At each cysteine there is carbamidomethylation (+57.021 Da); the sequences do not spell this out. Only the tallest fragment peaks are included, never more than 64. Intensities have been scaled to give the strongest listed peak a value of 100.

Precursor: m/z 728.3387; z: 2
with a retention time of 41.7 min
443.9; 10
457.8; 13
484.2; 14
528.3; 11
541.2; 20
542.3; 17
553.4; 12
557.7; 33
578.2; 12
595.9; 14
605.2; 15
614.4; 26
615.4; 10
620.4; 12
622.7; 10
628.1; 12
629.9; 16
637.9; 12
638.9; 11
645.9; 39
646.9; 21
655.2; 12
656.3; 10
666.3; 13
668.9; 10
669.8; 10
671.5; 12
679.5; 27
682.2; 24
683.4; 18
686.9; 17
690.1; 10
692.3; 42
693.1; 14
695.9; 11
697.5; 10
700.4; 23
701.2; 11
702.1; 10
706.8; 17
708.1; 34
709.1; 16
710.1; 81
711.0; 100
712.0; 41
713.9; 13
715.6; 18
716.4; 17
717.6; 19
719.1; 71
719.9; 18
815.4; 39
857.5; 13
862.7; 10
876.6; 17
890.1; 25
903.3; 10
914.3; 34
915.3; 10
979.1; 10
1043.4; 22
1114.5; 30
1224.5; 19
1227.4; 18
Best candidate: DIIAEVDTDHDGR (99%)
PTMs: none
Calculated mass: 1454.6638 Da
Precursor error: -0.6 ppm
Cleavages seen: 9 of 12
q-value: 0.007
Residues whose order the peaks leave open: D1-I2, H10-D11, G12-R13
Fragment assignments:
m/z 457.8: y8(2+)
m/z 484.2: y4
m/z 542.3: b5
m/z 557.7: y10(2+)
m/z 614.4: y11(2+)
m/z 700.4: y6
m/z 701.2: y6 iso1
m/z 719.1: precursor-18(2+)
m/z 815.4: y7
m/z 857.5: b8
m/z 914.3: y8
m/z 915.3: y8 iso1
m/z 1043.4: y9
m/z 1114.5: y10
m/z 1224.5: b11

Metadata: Enzyme used for proteolysis: trypsin. Fragmented by CID. Low-resolution MS/MS; allow 0.5 m/z on fragment masses.